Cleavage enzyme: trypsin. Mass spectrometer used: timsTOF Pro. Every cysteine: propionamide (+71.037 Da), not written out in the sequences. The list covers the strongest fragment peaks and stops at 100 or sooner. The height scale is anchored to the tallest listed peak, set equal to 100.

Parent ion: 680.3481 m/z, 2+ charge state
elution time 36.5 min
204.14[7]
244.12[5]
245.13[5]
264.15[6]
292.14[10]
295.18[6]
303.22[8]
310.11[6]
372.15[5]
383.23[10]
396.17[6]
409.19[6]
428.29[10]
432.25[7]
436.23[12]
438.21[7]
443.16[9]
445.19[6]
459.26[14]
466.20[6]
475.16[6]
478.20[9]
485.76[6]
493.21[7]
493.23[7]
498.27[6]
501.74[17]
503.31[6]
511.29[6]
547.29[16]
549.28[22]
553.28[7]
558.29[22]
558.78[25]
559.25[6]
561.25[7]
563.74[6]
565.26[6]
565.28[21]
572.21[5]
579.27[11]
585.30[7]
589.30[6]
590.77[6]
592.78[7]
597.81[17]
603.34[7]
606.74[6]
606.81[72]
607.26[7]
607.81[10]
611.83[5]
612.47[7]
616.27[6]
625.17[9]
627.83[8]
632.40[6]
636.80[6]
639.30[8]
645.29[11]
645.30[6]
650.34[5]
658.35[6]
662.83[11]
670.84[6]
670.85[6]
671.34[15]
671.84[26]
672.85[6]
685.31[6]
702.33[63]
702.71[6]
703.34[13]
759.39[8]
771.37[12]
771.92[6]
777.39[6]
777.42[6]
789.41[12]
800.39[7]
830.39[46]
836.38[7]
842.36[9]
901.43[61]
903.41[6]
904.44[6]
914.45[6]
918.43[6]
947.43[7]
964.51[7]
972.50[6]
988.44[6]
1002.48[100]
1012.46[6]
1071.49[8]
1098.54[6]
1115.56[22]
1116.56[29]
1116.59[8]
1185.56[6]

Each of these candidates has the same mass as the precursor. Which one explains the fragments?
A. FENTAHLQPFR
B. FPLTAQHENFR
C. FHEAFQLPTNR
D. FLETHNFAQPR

Pick B, FPLTAQHENFR. b and y ions with a match: 2 for A, 14 for B, 2 for C and 2 for D.

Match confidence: confident
Peaks accounted for:
mz,ion
1002.48,y8
606.81,y10^2
702.33,y5
901.43,y7
830.39,y6
1116.56,y9 iso1
671.84,parent-NH3^2
558.78,y9^2 iso1
558.29,y9^2
1115.56,y9
549.28,y9-H2O^2
565.28,y4
501.74,y8^2
597.81,y10-H2O^2
671.34,parent-H2O^2
459.26,b4
436.23,y3
383.23,int. PLTA
493.23,y8-NH3^2
438.21,int. TAQH
511.29,int. PLTAQ
1098.54,y9-NH3
685.31,y5-NH3
777.39,b7-H2O
658.35,b6
1185.56,b10
245.13,b2